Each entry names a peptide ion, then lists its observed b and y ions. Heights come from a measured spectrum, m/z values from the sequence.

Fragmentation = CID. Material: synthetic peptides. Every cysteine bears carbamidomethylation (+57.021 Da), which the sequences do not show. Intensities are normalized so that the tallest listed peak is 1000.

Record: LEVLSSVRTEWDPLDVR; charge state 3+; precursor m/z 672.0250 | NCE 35
| 243.13 | 130 | b2
| 274.19 | 70 | y2
| 300.18 | 30 | y5(2+)
| 342.20 | 110 | b3
| 442.76 | 30 | b8(2+)
| 450.73 | 20 | y7(2+)
| 455.29 | 50 | b4
| 493.29 | 20 | b9(2+)
| 542.32 | 30 | b5
| 557.81 | 100 | b10(2+)
| 565.78 | 10 | y9(2+)
| 599.35 | 160 | y5
| 629.35 | 20 | b6
| 643.83 | 70 | y10(2+)
| 650.85 | 70 | b11(2+)
| 693.36 | 80 | y11(2+)
| 708.36 | 130 | b12(2+)
| 714.38 | 70 | y6
| 728.42 | 10 | b7
| 736.88 | 80 | y12(2+)
| 780.39 | 540 | y13(2+)
| 836.94 | 500 | y14(2+)
| 870.94 | 90 | b15(2+)
| 884.52 | 20 | b8
| 886.47 | 1000 | y15(2+)
| 900.46 | 100 | y7
| 950.99 | 50 | y16(2+)
| 1114.61 | 30 | b10
| 1130.55 | 10 | y9
| 1415.72 | 10 | b12

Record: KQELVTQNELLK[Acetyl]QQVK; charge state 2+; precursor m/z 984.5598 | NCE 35
| 374.24 | 50 | y3
| 386.20 | 30 | b3
| 471.26 | 20 | b8(2+)
| 499.29 | 80 | b4
| 502.30 | 190 | y4
| 535.78 | 30 | b9(2+)
| 571.33 | 20 | y9(2+)
| 598.36 | 340 | b5
| 648.86 | 20 | b11(2+)
| 672.40 | 440 | y5
| 685.89 | 40 | y11(2+)
| 699.40 | 120 | b6
| 733.91 | 20 | b12(2+)
| 735.42 | 30 | y12(2+)
| 785.49 | 290 | y6
| 791.96 | 30 | y13(2+)
| 797.94 | 50 | b13(2+)
| 827.46 | 150 | b7
| 856.48 | 50 | y14(2+)
| 861.97 | 110 | b14(2+)
| 898.57 | 240 | y7
| 911.51 | 350 | b15(2+)
| 920.51 | 180 | y15(2+)
| 941.51 | 110 | b8
| 1027.61 | 170 | y8
| 1070.55 | 120 | b9
| 1141.66 | 410 | y9
| 1183.63 | 150 | b10
| 1269.72 | 200 | y10
| 1296.72 | 340 | b11
| 1370.76 | 1000 | y11
| 1466.82 | 300 | b12
| 1469.83 | 270 | y12
| 1582.92 | 140 | y13
| 1594.88 | 100 | b13
| 1711.96 | 150 | y14
| 1722.94 | 40 | b14
| 1822.01 | 20 | b15

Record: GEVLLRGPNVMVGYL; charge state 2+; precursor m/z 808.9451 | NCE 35
| 295.17 | 50 | y2
| 352.19 | 80 | y3
| 399.22 | 20 | b4
| 451.26 | 150 | y4
| 512.31 | 30 | b5
| 518.30 | 20 | b10(2+)
| 553.29 | 10 | y10(2+)
| 582.30 | 200 | y5
| 583.82 | 60 | b11(2+)
| 609.84 | 10 | y11(2+)
| 633.36 | 260 | b12(2+)
| 661.87 | 210 | b13(2+)
| 666.38 | 30 | y12(2+)
| 668.41 | 250 | b6
| 681.36 | 40 | y6
| 715.91 | 40 | y13(2+)
| 725.43 | 80 | b7
| 743.40 | 1000 | b14(2+)
| 780.43 | 180 | y14(2+)
| 892.46 | 50 | y8
| 936.53 | 50 | b9
| 949.48 | 190 | y9
| 1035.59 | 430 | b10
| 1105.58 | 120 | y10
| 1166.64 | 280 | b11
| 1218.67 | 60 | y11
| 1265.70 | 460 | b12
| 1322.72 | 110 | b13
| 1331.75 | 20 | y12

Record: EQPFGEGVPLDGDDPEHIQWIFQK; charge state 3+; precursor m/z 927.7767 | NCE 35
| 559.25 | 26 | b5
| 663.35 | 39 | y10(2+)
| 720.87 | 26 | y11(2+)
| 721.40 | 39 | y5
| 806.89 | 92 | y13(2+)
| 844.38 | 53 | b8
| 864.40 | 26 | y14(2+)
| 910.39 | 39 | b17(2+)
| 969.47 | 1000 | y16(2+)
| 1019.01 | 79 | y17(2+)
| 1047.52 | 382 | y18(2+)
| 1112.04 | 66 | y19(2+)
| 1140.55 | 184 | y20(2+)
| 1169.55 | 13 | b11
| 1254.08 | 26 | b22(2+)
| 1262.61 | 605 | y22(2+)
| 1325.70 | 26 | y10
| 1326.64 | 53 | y23(2+)

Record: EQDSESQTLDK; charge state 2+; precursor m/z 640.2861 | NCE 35
| 258.11 | 37 | b2
| 262.14 | 241 | y2
| 375.22 | 148 | y3
| 410.71 | 19 | y7(2+)
| 460.17 | 56 | b4
| 476.27 | 463 | y4
| 511.74 | 93 | y9(2+)
| 575.76 | 74 | y10(2+)
| 589.21 | 56 | b5
| 604.33 | 278 | y5
| 691.36 | 1000 | y6
| 804.30 | 37 | b7
| 820.40 | 370 | y7
| 907.44 | 222 | y8
| 1018.43 | 56 | b9
| 1022.46 | 315 | y9
| 1133.46 | 56 | b10

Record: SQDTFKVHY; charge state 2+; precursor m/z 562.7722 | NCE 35
| 182.08 | 60 | y1
| 216.10 | 300 | b2
| 273.66 | 20 | y4(2+)
| 319.14 | 220 | y2
| 331.12 | 160 | b3
| 397.71 | 30 | y6(2+)
| 418.21 | 100 | y3
| 432.17 | 120 | b4
| 455.23 | 190 | y7(2+)
| 472.24 | 1000 | b8(2+)
| 519.26 | 60 | y8(2+)
| 546.30 | 200 | y4
| 579.24 | 60 | b5
| 693.37 | 240 | y5
| 707.34 | 30 | b6
| 794.42 | 290 | y6
| 806.40 | 260 | b7
| 909.45 | 640 | y7
| 943.46 | 110 | b8

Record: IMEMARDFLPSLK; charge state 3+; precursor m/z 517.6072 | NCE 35
| 245.13 | 50 | b2
| 444.28 | 30 | y4
| 554.27 | 10 | b9(2+)
| 589.32 | 80 | y10(2+)
| 653.84 | 1000 | y11(2+)
| 719.37 | 220 | y12(2+)

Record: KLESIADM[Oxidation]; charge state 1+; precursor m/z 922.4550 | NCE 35
| 281.08 | 10 | y2
| 352.12 | 30 | y3
| 371.23 | 40 | b3
| 458.26 | 20 | b4
| 465.20 | 20 | y4
| 552.23 | 50 | y5
| 571.34 | 280 | b5
| 642.38 | 220 | b6
| 681.28 | 30 | y6
| 757.41 | 1000 | b7
| 794.36 | 70 | y7